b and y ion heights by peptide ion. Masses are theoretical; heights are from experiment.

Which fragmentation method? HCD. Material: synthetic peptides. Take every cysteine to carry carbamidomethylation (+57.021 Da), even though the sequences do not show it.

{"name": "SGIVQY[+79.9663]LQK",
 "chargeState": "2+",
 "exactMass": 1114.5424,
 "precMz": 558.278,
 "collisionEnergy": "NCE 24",
 "moz": [145.0608, 147.1128, 258.1448, 275.1714, 357.2133, 380.1755, 388.2554, 429.7097, 485.2718, 486.2517, 514.7625, 631.2851, 728.3015, 759.3437, 841.3856, 858.4121, 969.4442, 971.4962],
 "intensity": [2, 11, 65, 5, 17, 2, 6, 43, 5, 16, 3, 27, 4, 66, 7, 100, 7, 3],
 "assignment": ["b2", "y1", "b3", "y2", "b4", "y5++", "y3", "y6++", "b5", "y7++", "y8++", "y4", "b6", "y5", "b7", "y6", "b8", "y7"]}

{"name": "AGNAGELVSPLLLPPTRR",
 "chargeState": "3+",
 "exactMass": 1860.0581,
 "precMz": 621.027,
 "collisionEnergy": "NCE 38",
 "moz": [129.0659, 175.1190, 243.1088, 265.1639, 313.6903, 314.1459, 331.2201, 370.2323, 426.7743, 500.2100, 529.3205, 531.8428, 575.3588, 624.8929, 626.3733, 681.4350, 739.4573, 745.9563, 774.4670, 809.9856, 852.5414, 867.0071, 895.5178, 965.6255, 1062.6782, 1149.7102],
 "intensity": [20, 35, 67, 1, 17, 13, 1, 6, 4, 1, 7, 41, 55, 58, 68, 62, 15, 27, 100, 33, 7, 4, 3, 3, 18, 10],
 "assignment": ["b2", "y1", "b3", "y4++", "y5++", "b4", "y2", "y6++", "y7++", "b6", "y4", "y9++", "y10++", "y11++", "y5", "y12++", "y6", "y13++", "y14++", "y15++", "y7", "y16++", "y17++", "y8", "y9", "y10"]}

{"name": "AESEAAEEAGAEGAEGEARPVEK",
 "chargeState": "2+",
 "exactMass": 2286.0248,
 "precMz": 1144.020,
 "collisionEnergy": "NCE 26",
 "moz": [288.1190, 472.2766, 488.1987, 559.2358, 628.3777, 688.2784, 699.4148, 817.3210, 864.9054, 885.4789, 888.3582, 935.9425, 1000.4638, 1014.5214, 1043.9799, 1070.9669, 1142.5801, 1271.6227, 1342.6598, 1399.6812, 1402.5604, 1470.7183, 1599.7609, 1815.7627],
 "intensity": [9, 43, 11, 14, 11, 37, 36, 17, 13, 34, 18, 41, 17, 14, 71, 12, 57, 46, 19, 100, 13, 56, 53, 18],
 "assignment": ["b3", "y4", "b5", "b6", "y5", "b7", "y6", "b8", "y17++", "y8", "b9", "y19++", "y20++", "y9", "y21++", "b22++", "y11", "y12", "y13", "y14", "b15", "y15", "y16", "b19"]}

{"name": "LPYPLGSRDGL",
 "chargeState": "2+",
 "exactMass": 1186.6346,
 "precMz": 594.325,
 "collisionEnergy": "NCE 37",
 "moz": [132.1019, 211.1441, 374.2074, 407.7245, 489.2562, 547.2834, 604.3049, 717.3890, 814.4418, 977.5051, 1074.5579],
 "intensity": [3, 25, 4, 21, 3, 2, 25, 21, 100, 28, 7],
 "assignment": ["y1", "b2", "b3", "y8++", "y9++", "y5", "y6", "y7", "y8", "y9", "y10"]}

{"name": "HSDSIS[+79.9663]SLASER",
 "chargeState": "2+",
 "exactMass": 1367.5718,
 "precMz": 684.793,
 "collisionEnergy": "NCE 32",
 "moz": [175.1190, 225.0982, 304.1616, 340.1252, 391.1936, 427.1572, 462.2307, 540.2413, 575.3148, 662.3468, 829.3452, 1029.4612, 1231.5203],
 "intensity": [37, 100, 7, 27, 15, 16, 23, 9, 14, 37, 16, 15, 17],
 "assignment": ["y1", "b2", "y2", "b3", "y3", "b4", "y4", "b5", "y5", "y6", "y7", "y9", "y11"]}

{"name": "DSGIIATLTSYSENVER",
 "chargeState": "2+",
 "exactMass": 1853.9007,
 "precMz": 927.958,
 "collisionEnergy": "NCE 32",
 "moz": [175.1190, 260.0877, 304.1616, 373.1718, 486.2558, 517.2729, 646.3155, 658.3406, 733.3475, 896.4108, 983.4429, 1084.4906, 1197.5746, 1298.6223, 1369.6594, 1482.7434],
 "intensity": [20, 30, 9, 55, 21, 15, 7, 6, 30, 28, 58, 100, 42, 61, 70, 36],
 "assignment": ["y1", "b3", "y2", "b4", "b5", "y4", "y5", "b7", "y6", "y7", "y8", "y9", "y10", "y11", "y12", "y13"]}

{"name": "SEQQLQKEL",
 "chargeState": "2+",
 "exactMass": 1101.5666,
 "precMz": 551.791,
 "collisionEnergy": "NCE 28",
 "moz": [132.1019, 217.0819, 261.1445, 315.6947, 345.1405, 379.7240, 389.2395, 421.7220, 443.7533, 473.1991, 486.2433, 508.2746, 517.2980, 586.2831, 630.3821, 714.3417, 758.4407, 842.4366, 886.4993, 971.4792, 1015.5419],
 "intensity": [36, 98, 12, 1, 40, 1, 100, 10, 25, 49, 31, 3, 42, 51, 48, 31, 34, 9, 34, 37, 1],
 "assignment": ["y1", "b2", "y2", "y5++", "b3", "y6++", "y3", "b7++", "y7++", "b4", "b8++", "y8++", "y4", "b5", "y5", "b6", "y6", "b7", "y7", "b8", "y8"]}

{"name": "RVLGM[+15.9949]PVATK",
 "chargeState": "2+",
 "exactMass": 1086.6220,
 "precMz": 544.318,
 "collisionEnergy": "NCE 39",
 "moz": [147.1128, 248.1605, 287.1625, 319.1976, 335.6889, 369.2609, 385.2231, 426.2823, 515.3188, 573.3177, 769.4389, 840.4760],
 "intensity": [52, 46, 33, 23, 2, 6, 2, 28, 3, 100, 8, 8],
 "assignment": ["y1", "y2", "b5++", "y3", "b6++", "b3", "b7++", "b4", "y5", "b5", "b7", "b8"]}

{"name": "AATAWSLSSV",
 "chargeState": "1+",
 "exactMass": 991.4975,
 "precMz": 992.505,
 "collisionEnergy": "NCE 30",
 "moz": [118.0863, 143.0815, 205.1183, 244.1292, 292.1503, 315.1663, 405.2344, 492.2664, 501.2456, 588.2776, 678.3457, 701.3617, 788.3937],
 "intensity": [3, 6, 15, 52, 26, 100, 11, 15, 77, 61, 24, 24, 18],
 "assignment": ["y1", "b2", "y2", "b3", "y3", "b4", "y4", "y5", "b5", "b6", "y6", "b7", "b8"]}

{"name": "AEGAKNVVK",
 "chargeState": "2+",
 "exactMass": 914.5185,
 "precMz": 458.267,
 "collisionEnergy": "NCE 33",
 "moz": [147.1128, 201.0870, 246.1812, 258.1085, 294.1974, 329.1456, 329.7159, 335.6796, 345.2496, 358.2267, 385.2138, 422.7480, 457.2405, 459.2926, 571.2834, 587.3875, 658.4246, 670.3519, 715.4461, 769.4203, 844.4887],
 "intensity": [72, 52, 21, 22, 3, 7, 4, 1, 6, 51, 1, 24, 7, 20, 28, 21, 11, 62, 100, 13, 9],
 "assignment": ["y1", "b2", "y2", "b3", "y5++", "b4", "y6++", "b7++", "y3", "y7++", "b8++", "y8++", "b5", "y4", "b6", "y5", "y6", "b7", "y7", "b8", "y8"]}

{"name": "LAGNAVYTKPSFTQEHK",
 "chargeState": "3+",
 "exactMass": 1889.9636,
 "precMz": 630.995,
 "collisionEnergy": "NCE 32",
 "moz": [147.1128, 185.1284, 207.1108, 242.1499, 284.1717, 356.1928, 413.2143, 427.2299, 487.2405, 541.2729, 551.2880, 551.7982, 601.8118, 642.3206, 683.3435, 732.8777, 768.3963, 789.3890, 825.4177, 853.9285, 876.4210, 889.4470, 973.4738, 1101.5687, 1102.5891, 1202.6165, 1365.6797],
 "intensity": [6, 28, 3, 7, 13, 4, 9, 5, 13, 1, 10, 5, 8, 6, 33, 22, 12, 5, 9, 56, 8, 37, 100, 13, 6, 14, 19],
 "assignment": ["y1", "b2", "y3++", "b3", "y2", "b4", "y3", "b5", "y8++", "y4", "y9++", "b11++", "y10++", "y5", "y11++", "y12++", "y13++", "y6", "y14++", "y15++", "y7", "y16++", "y8", "y9", "b11", "y10", "y11"]}

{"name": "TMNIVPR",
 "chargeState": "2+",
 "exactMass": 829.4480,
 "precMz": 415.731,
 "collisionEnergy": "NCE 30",
 "moz": [175.1190, 233.0954, 272.1717, 347.1384, 371.2401, 484.3242, 598.3671, 729.4076],
 "intensity": [15, 13, 21, 6, 24, 23, 100, 5],
 "assignment": ["y1", "b2", "y2", "b3", "y3", "y4", "y5", "y6"]}